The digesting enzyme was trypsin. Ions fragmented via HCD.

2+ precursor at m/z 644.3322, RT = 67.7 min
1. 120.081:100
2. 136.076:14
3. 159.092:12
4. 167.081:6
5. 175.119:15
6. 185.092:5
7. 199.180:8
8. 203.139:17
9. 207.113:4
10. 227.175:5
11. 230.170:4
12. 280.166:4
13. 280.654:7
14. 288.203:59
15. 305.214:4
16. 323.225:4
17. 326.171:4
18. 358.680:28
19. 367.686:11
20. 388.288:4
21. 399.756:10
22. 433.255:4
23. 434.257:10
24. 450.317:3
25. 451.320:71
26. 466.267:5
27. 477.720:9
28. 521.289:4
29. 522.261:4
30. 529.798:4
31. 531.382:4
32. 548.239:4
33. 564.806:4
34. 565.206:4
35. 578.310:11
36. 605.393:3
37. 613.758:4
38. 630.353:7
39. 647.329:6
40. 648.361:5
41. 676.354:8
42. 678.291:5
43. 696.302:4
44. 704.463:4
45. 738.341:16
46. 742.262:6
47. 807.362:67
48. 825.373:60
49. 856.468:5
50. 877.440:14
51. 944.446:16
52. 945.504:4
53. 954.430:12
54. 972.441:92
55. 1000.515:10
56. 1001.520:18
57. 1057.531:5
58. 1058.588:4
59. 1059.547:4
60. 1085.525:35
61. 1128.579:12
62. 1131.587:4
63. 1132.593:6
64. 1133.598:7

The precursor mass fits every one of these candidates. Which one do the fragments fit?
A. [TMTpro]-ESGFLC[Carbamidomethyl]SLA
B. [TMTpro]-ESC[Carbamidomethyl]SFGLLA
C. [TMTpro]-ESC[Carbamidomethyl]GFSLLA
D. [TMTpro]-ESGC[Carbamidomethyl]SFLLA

The peptide is [TMTpro]-ESGC[Carbamidomethyl]SFLLA (D). For the b and y ions, the match counts are 5 for A, 5 for B, 6 for C and 8 for D.

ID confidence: 0.99
Peak identities: F immonium (120.081); internal LL-CO (199.180); y2 (203.139); internal LL (227.175); tag ion (305.214); b1 (434.257); b2 (521.289); b3 (578.310); b4 (738.341); b5-H2O (807.362); b5 (825.373); a6 (944.446); b6-H2O (954.430); b6 (972.441); a7 (1057.531); b7 (1085.525)